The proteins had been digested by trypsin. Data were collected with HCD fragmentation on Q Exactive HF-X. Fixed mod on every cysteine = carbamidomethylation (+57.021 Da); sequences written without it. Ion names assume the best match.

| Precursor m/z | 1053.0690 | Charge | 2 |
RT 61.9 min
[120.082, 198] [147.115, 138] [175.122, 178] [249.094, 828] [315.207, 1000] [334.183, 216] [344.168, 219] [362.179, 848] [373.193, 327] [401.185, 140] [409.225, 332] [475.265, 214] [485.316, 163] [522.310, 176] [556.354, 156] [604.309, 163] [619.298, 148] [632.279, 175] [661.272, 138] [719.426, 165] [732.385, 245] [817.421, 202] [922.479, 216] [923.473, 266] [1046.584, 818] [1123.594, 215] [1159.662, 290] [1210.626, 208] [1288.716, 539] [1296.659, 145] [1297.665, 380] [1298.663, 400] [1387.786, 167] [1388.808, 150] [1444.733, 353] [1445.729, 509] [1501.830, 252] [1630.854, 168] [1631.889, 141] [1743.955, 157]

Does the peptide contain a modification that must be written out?
Yes. The peptide carries the following: oxidation on M1.

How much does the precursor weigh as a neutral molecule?
First m/z − 1.00728, then × 2: 2104.123 Da.

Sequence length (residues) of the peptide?
The peptide is 19 residues long.

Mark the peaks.
315.21  y3
362.18  b3
249.09  b2
1046.58  y10
1288.72  y12
1159.66  y11
1501.83  y14
344.17  b3-H2O
334.18  a3
475.27  b4
817.42  b7
1387.79  y13
604.31  b5
485.32  y5
1743.96  y16
556.35  y6
619.30  internal PMVYAG
147.12  y1

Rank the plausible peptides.
M[Oxidation]TILENVELPMVYAGIPAK (confidence 99%)

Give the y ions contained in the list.
y1, y3, y5, y6, y10, y11, y12, y13, y14 and y16.

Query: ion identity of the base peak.
That's y3 at m/z 315.207, in other words the last 3 residues (PAK), charge 1+.